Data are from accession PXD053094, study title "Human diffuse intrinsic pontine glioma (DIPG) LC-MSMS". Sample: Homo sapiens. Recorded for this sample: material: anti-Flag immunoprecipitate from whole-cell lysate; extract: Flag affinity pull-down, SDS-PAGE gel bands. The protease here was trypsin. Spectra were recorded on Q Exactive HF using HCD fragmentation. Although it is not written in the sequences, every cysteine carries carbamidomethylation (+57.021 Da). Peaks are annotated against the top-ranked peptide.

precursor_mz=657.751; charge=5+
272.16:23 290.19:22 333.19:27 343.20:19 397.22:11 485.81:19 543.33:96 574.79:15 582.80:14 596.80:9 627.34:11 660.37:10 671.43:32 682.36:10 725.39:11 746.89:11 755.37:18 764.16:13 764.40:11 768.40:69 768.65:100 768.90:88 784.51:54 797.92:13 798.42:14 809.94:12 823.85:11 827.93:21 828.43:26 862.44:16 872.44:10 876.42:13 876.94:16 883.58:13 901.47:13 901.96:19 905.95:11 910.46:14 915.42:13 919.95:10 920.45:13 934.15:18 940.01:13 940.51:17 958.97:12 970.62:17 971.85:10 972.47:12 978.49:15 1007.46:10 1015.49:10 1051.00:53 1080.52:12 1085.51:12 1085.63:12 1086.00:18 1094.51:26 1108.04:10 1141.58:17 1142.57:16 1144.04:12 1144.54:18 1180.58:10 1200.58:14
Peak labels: no ion series assigned
Suggested sequence: none found
Observed mass: 3283.719 Da